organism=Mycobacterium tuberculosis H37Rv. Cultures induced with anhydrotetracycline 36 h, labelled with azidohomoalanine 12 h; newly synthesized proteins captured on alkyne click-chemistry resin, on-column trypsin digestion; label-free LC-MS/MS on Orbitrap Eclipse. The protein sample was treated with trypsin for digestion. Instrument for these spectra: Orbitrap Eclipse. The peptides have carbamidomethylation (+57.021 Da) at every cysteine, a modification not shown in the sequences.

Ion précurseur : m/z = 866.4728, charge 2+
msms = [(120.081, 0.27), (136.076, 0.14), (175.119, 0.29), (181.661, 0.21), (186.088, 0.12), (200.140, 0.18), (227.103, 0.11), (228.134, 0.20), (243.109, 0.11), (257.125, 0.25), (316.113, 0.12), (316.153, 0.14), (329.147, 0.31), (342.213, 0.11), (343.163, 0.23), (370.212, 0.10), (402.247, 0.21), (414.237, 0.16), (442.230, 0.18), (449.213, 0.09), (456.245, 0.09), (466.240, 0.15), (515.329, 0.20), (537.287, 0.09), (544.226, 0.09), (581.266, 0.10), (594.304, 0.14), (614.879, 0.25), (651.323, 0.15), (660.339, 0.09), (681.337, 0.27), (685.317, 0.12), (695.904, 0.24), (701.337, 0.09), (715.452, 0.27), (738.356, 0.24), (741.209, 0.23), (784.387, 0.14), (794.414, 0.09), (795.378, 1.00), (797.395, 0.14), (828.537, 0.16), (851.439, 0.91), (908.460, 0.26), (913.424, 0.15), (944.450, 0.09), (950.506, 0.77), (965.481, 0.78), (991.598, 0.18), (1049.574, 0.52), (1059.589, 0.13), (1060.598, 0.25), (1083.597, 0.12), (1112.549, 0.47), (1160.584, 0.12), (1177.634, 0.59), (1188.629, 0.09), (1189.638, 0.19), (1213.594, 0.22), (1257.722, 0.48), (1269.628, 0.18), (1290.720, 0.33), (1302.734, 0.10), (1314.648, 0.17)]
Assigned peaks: {"y1 +R": 175.119, "y5": 594.304, "y6 +S": 681.337, "y7 +L": 794.414, "y8 +G": 851.439, "y9 +V": 950.506, "y10 +V": 1049.574, "y11 +Q": 1177.634, "y12 +L": 1290.720, "b3 +VDN": 329.147, "b4 +L": 442.230, "a4": 414.237, "int DNL": 343.163, "int DNLL": 456.245, "immonium F": 120.081}
Top hit: VDNLLQVVGLSGFQSR
Confidence: 99%
Modifications: none
Formula: C76H126N22O24
Calculated monoisotopic mass: 1730.9315 Da
Precursor mass error: -0.3 ppm
Backbone bonds with an ion: 10 of 15
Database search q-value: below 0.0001
Order taken from the database: V1-N3, G12-S15